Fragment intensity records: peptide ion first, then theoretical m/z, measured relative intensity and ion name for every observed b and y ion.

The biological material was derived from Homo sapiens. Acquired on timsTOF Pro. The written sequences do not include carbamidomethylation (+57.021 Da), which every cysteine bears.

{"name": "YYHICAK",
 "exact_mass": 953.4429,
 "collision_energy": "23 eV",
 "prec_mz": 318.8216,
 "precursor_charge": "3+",
 "mz": [314.67,378.18,396.20,491.26,628.32],
 "intensity": [999,680,571,659,626],
 "assignment": ["y5²⁺","y3","y6²⁺","y4","y5"]}

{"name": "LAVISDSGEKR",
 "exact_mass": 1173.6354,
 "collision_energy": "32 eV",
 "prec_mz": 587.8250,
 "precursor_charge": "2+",
 "mz": [284.20,576.31,691.34,778.37,891.45,990.52],
 "intensity": [462,389,389,601,999,564],
 "assignment": ["b3","y5","y6","y7","y8","y9"]}

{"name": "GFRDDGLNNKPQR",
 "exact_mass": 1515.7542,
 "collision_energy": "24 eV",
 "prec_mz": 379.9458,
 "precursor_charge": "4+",
 "mz": [321.69,361.20,400.23,476.23,528.33,591.25,648.27,756.41],
 "intensity": [428,283,618,270,358,228,999,316],
 "assignment": ["y5²⁺","b3","y3","b4","y4","b5","b6","y6"]}